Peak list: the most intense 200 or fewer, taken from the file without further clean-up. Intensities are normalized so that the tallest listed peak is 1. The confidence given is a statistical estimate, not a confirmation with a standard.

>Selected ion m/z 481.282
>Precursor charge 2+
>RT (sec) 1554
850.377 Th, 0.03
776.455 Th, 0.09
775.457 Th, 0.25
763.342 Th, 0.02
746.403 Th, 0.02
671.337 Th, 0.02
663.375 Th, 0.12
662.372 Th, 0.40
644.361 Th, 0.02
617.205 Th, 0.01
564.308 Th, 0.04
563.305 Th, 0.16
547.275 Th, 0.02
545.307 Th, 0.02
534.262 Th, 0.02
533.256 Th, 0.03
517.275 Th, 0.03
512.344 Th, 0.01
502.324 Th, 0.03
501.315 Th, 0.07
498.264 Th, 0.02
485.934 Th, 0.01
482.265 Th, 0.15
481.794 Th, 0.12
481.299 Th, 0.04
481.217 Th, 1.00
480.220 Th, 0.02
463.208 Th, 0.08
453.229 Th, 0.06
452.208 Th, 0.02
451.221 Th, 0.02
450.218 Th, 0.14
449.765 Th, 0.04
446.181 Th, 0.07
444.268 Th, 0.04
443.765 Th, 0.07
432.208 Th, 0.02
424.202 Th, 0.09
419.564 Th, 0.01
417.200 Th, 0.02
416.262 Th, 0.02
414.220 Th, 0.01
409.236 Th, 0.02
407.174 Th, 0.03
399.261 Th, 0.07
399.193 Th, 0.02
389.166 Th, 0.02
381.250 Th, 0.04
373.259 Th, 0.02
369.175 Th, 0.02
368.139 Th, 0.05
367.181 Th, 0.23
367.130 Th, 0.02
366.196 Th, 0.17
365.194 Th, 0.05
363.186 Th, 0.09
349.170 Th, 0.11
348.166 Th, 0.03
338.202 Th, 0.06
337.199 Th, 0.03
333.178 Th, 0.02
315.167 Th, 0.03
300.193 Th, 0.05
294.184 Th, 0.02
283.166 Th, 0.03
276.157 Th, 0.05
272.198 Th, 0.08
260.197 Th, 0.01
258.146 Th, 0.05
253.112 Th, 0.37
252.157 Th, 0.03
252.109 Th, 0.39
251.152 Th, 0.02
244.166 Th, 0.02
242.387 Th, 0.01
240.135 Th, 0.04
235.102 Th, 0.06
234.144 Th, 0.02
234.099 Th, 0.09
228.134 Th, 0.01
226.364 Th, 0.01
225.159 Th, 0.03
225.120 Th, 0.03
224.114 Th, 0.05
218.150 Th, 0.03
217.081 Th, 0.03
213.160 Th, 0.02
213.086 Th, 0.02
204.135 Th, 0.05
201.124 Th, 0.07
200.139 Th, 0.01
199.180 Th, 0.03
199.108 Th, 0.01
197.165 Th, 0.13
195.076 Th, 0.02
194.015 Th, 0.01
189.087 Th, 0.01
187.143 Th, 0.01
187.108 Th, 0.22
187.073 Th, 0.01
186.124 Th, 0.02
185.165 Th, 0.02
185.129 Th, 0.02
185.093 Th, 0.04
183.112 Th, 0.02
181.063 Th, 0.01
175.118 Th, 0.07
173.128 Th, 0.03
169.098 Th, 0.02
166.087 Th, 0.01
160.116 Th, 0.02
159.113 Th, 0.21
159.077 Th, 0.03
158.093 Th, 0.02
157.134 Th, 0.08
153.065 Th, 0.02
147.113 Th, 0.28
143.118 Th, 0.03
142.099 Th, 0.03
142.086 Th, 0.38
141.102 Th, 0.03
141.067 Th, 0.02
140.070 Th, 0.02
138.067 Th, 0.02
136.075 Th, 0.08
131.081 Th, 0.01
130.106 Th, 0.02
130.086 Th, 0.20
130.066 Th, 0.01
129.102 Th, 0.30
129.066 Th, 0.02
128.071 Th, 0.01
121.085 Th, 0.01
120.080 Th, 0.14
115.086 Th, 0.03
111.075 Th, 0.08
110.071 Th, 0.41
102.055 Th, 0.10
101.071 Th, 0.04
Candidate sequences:
1) K[Carboxymethyl]LVLSSEK (0.75)
Assigned peaks:
y6+ 662.372
y1-H2O+ 129.102
y1+ 147.113
y7+ 775.457
a1+ 159.113
y1-NH3+ 130.086
y5+ 563.305
y4+ 450.218
y6+ M+1 663.375
immonium E 102.055
y7+ M+1 776.455
y3+ 363.186
a2+ 272.198
b3+ 399.261
y2-H2O+ 258.146
y2+ 276.157
b2+ 300.193
y5+ M+1 564.308
b3-H2O+ 381.250
b2-NH3+ 283.166
y4+ M+1 451.221
y6-H2O+ 644.361
y4-H2O+ 432.208
internal LSSE 417.200
y1-H2O+ M+1 130.106
a1+ M+1 160.116
b4+ 512.344

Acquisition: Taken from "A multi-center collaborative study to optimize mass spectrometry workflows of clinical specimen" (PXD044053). Species of origin: Homo sapiens. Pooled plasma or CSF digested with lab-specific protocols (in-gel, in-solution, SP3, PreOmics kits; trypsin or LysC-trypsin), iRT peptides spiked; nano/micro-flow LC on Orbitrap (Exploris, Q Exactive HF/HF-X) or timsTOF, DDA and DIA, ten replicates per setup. Enzymatic digestion was performed using trypsin. The fragmentation method was HCD.